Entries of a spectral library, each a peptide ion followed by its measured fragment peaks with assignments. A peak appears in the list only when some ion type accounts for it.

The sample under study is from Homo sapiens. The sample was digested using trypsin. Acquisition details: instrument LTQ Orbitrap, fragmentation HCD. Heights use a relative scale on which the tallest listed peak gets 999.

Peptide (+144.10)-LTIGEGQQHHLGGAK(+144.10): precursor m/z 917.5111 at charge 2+
110.071 73 H immonium
145.109 221 whole tag
230.198 78 a1
291.214 314 y1
341.230 163 b2-H2O
359.241 70 b2
362.251 119 y2
419.273 230 y3
444.330 105 a3
454.314 79 b3-H2O
472.323 75 b3
476.294 999 y4
529.342 66 b4
589.379 318 y5
658.388 132 b5
715.410 64 b6
726.438 341 y6
738.393 71 y13²⁺
863.491 74 y7
Estimated confidence: firm

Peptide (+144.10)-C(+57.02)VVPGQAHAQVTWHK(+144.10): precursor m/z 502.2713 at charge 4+
110.071 189 H immonium
145.108 260 whole tag
159.092 74 W immonium
291.216 999 y1
305.142 129 b1
404.210 167 b2
410.266 83 y2-H2O
428.276 359 y2
475.284 93 a3
596.807 56 b10²⁺
715.405 59 y4
Estimated confidence: firm

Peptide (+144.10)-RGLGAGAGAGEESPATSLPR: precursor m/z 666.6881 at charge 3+
145.108 267 whole tag
175.119 676 y1
272.172 594 y2
328.702 270 b6²⁺
364.220 269 b7²⁺
392.731 576 b8²⁺
428.249 290 b9²⁺
456.759 288 b10²⁺
472.289 482 y4
521.281 353 b11²⁺
573.335 599 y5
585.802 257 b12²⁺
644.373 469 y6
656.402 288 b6
741.425 999 y7
784.455 317 b8
828.458 235 y8
Estimated confidence: firm

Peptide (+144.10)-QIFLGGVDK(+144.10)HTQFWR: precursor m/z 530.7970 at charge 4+
110.071 978 H immonium
120.081 999 F immonium
145.109 509 whole tag
159.092 263 W immonium
175.119 213 y1
273.169 240 b1
386.252 181 b2
505.325 118 a3
508.266 208 y3
533.322 191 b3
573.818 182 y7²⁺
636.323 159 y4
737.885 193 y11²⁺
Estimated confidence: firm

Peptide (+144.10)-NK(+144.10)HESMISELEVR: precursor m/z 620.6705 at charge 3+
110.071 499 H immonium
145.108 353 whole tag
175.119 481 y1
274.187 528 y2
334.711 481 b3²⁺
399.232 603 b4²⁺
433.743 999 b5-H2O²⁺
442.748 815 b5²⁺
499.263 323 b6-H2O²⁺
508.268 267 b6²⁺
516.314 234 y4
614.659 164 precursor-H2O³⁺
732.388 575 y6
Estimated confidence: firm

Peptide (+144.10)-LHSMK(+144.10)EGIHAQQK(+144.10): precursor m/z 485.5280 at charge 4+
145.109 451 whole tag
209.103 148 int. HA
251.150 119 int. IH
291.214 840 y1
378.217 117 y5²⁺
401.262 321 y2-H2O
402.246 999 y2-NH3
419.272 193 y2
441.246 145 b9³⁺
443.264 117 b5²⁺
481.272 289 precursor-NH3⁴⁺
481.522 262 precursor-NH3⁴⁺ iso1
515.619 118 y11³⁺
529.321 220 y3-H2O
530.304 780 y3-NH3
536.296 553 b7²⁺
561.306 150 y12³⁺
592.838 372 b8²⁺
618.369 473 y4
661.368 145 b9²⁺
661.869 149 b9²⁺ iso1
Estimated confidence: firm